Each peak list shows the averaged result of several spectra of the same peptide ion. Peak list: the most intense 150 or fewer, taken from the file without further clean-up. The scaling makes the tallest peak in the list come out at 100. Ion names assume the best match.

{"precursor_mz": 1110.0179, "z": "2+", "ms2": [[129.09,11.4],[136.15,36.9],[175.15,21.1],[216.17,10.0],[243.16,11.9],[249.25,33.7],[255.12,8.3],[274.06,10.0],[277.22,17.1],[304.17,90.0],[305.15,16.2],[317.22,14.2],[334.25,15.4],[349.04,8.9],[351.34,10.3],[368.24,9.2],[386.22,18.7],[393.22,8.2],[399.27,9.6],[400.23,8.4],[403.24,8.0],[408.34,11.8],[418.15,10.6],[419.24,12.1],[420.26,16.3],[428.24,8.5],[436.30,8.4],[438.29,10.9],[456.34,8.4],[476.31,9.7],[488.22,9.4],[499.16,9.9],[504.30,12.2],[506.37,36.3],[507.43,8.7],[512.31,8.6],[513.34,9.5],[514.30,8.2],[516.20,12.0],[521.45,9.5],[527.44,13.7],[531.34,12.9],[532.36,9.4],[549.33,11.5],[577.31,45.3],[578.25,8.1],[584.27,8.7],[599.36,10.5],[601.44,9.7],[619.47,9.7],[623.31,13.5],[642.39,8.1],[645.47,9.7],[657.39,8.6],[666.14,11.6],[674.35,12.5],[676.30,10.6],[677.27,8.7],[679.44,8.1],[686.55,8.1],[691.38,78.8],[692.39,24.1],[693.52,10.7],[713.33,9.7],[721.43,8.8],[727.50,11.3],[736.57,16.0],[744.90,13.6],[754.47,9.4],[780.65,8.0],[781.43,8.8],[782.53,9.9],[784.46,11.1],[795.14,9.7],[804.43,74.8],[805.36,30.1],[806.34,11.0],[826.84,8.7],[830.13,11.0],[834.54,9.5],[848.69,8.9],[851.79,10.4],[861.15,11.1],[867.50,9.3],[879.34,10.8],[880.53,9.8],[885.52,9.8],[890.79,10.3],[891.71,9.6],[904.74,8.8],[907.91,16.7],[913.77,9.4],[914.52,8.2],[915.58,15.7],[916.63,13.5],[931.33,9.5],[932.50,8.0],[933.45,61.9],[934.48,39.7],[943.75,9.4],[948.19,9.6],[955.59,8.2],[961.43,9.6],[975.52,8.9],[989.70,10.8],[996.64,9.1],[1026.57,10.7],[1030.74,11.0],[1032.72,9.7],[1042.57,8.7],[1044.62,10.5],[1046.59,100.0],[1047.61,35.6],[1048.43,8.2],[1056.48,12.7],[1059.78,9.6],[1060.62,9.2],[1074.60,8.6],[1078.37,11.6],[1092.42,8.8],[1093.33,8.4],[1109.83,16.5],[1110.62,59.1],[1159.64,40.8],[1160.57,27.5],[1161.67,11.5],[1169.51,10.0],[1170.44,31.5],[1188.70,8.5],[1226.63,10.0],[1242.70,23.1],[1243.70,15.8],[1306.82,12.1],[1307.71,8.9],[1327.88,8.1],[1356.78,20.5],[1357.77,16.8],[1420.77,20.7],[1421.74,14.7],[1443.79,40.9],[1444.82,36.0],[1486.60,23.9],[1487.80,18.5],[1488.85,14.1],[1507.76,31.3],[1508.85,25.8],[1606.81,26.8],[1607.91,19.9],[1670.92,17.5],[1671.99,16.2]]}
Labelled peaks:
175.15  y1 +R
304.17  y2 +E
419.24  y3 +D
506.37  y4 +S
577.31  y5 +A
691.38  y6 +N
804.43  y7 +L
933.45  y8 +E
1046.59  y9 +L
1159.64  y10 +I
1306.82  y11 +M[Oxidation]
1420.77  y12 +N
1507.76  y13 +S
1670.92  y14 +Y
277.22  b2 +LY
334.25  b3 +G
549.33  b5 +SQ
488.22  y4-18
674.35  y6-17
403.24  b4-18
531.34  b5-18
781.43  b7-18
249.25  a2
393.22  a4
136.15  Y immonium
507.43  y4 13C
578.25  y5 13C
692.39  y6 13C
805.36  y7 13C
934.48  y8 13C
1047.61  y9 13C
1160.57  y10 13C
1307.71  y11 13C
1421.74  y12 13C
1508.85  y13 13C
1671.99  y14 13C
Best match: LYGSQYSNM[Oxidation]ILELNASDER (0.99)
Modified residues: oxidation on M9
Calculated monoisotopic mass: 2218.0212 Da
Intensity explained: 43%
Backbone bonds with an ion: 16 of 18

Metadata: Derived from Zea mays. Peptides were fragmented with HCD. Low-resolution MS/MS; allow 0.5 m/z on fragment masses.